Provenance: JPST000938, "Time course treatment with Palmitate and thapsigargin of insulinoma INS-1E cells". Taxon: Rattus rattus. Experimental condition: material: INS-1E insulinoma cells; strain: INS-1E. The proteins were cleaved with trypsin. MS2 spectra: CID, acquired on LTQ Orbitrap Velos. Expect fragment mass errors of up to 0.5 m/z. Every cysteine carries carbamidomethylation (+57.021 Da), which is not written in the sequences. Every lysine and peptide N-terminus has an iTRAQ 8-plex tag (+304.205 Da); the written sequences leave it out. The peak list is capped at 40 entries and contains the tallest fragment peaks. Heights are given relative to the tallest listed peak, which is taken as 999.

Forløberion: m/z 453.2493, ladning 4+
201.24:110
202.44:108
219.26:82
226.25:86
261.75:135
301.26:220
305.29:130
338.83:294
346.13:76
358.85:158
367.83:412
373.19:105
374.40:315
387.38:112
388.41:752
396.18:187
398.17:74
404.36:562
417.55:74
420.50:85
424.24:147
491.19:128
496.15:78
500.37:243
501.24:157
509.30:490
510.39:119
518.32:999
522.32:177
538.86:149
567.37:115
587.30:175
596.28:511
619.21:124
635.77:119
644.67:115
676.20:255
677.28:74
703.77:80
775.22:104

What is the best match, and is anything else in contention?
VSQGVEDGPDAK, confident

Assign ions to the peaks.
518.32 y7 2+
388.41 b5 2+
404.36 b1
596.28 y9 2+
509.30 y7-H2O 2+
367.83 y4 2+
676.20 b4
396.18 y5 2+
522.32 y2
587.30 b9 2+ or y9-H2O 2+
538.86 b8 2+
261.75 y2 2+
491.19 b2
619.21 b3
635.77 b10-H2O 2+
644.67 b10 2+
775.22 b5
226.25 y1 2+
703.77 y11 2+
677.28 b4 13C

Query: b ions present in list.
b1, b2, b3, b4, b5, b8 and b10.

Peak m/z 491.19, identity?
For m/z 491.19, the assignment is b2: the first 2 residues (VS), charge 1+.

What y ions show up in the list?
y1, y2, y4, y5, y7, y9 and y11.

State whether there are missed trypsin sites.
Missed cleavages: none.